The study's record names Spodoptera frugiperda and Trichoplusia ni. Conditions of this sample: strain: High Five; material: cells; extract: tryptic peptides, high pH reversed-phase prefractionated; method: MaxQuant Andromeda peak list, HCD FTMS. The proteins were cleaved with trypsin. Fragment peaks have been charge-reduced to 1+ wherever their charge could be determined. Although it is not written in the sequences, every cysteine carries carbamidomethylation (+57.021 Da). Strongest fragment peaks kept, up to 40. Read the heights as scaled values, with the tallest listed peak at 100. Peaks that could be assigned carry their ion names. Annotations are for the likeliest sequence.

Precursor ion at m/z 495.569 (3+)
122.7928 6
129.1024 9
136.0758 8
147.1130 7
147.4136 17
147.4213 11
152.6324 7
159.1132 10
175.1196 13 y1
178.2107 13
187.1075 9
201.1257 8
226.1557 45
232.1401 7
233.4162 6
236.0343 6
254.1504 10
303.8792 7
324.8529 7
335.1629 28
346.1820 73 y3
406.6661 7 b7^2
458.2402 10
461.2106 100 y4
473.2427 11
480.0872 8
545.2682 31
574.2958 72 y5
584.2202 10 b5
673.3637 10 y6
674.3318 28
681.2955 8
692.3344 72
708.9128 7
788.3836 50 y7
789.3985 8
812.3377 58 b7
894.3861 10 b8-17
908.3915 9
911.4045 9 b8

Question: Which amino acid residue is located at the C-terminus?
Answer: Arginine (R).

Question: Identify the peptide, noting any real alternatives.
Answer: MNHNSIDVLDGNR, 0.99

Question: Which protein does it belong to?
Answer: Spondin-2 isoform X1 (LOC113505812, A0A7E5WVX9, Trichoplusia ni), residues 249 to 261.

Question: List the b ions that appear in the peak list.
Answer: b5, b7 and b8.

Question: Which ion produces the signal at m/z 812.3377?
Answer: Peak at m/z 812.3377, assigned b7: the first 7 residues (MNHNSID), charge 1+.